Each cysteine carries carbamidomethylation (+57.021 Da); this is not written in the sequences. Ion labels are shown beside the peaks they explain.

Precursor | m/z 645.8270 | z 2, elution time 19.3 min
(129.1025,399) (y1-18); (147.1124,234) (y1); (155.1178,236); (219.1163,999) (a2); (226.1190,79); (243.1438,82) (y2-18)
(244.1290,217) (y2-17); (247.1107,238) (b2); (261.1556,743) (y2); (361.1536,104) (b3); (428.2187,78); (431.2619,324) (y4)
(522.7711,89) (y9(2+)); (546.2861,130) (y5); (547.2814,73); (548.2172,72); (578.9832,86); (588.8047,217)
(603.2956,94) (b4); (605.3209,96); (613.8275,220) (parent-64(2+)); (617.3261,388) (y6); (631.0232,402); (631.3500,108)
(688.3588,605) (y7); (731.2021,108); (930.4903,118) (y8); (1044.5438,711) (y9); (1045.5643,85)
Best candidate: M[Oxidation]VNK[GG]AADAVNK
Reliability: high, 99%
Mods: oxidation on M1 and a diglycine remnant of ubiquitin on K4; Monoisotopic mass: 1289.6398 Da; Share of listed intensity explained: 78%; Bond coverage: 8 of 10; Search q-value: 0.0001; Observed mass: 1289.639 Da

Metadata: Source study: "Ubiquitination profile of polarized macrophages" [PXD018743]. The origin of the sample is Mus musculus. The sample: material: macrophages; treatment: vehicle (PBS); extract: K-ε-GG ubiquitin remnant peptide enrichment. The proteins underwent trypsin digestion. Instrument: Q Exactive (fragmentation by HCD).